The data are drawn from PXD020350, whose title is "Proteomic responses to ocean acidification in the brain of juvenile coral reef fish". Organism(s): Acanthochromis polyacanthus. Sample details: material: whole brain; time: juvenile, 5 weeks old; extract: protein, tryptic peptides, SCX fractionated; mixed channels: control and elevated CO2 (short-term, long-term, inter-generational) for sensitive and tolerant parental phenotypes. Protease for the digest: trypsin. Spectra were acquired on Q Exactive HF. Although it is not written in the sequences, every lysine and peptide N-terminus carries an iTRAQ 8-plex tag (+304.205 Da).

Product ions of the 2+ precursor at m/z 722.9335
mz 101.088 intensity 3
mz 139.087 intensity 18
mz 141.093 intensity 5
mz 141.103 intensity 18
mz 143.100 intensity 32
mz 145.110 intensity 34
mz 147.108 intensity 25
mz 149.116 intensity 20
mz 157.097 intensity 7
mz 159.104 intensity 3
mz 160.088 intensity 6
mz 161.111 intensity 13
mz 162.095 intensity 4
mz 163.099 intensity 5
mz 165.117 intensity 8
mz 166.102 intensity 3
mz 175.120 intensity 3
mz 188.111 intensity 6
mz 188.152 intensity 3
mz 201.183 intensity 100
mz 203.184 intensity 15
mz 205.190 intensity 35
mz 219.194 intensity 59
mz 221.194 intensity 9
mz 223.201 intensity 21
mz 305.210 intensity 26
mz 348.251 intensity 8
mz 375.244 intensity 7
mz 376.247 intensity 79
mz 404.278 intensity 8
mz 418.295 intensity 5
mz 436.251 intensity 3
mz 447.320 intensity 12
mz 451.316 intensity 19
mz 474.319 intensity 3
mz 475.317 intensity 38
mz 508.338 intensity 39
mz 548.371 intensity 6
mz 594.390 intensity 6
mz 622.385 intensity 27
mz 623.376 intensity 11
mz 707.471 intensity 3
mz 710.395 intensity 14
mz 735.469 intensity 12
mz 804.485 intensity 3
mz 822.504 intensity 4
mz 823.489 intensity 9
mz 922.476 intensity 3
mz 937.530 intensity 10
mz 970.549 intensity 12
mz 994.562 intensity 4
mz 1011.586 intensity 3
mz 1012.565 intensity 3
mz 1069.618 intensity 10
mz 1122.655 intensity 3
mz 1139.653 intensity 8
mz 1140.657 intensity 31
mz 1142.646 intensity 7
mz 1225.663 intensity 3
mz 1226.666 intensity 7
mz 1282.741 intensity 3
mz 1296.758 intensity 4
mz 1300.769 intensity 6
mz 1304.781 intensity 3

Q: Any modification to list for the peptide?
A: Nope.

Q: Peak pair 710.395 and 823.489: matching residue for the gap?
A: The observed gap, 113.094, agrees with the residue mass of leucine or isoleucine (L/I), 113.084.

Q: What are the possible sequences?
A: AVFLSDGK (confidence 99%)

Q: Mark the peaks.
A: 376.247 = b1, 508.338 = y2, 475.317 = b2, 622.385 = b3, 305.210 = tag ion, 451.316 = y1, 710.395 = y4, 447.320 = a2, 735.469 = b4, 970.549 = y6, 1069.618 = y7, 937.530 = b6, 823.489 = y5, 348.251 = a1, 594.390 = a3, 822.504 = b5, 804.485 = b5-H2O, 707.471 = a4

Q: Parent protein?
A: Coronin (A0A3Q1ESE5), residues 227 to 234; it is shared, with other genes numbering 1.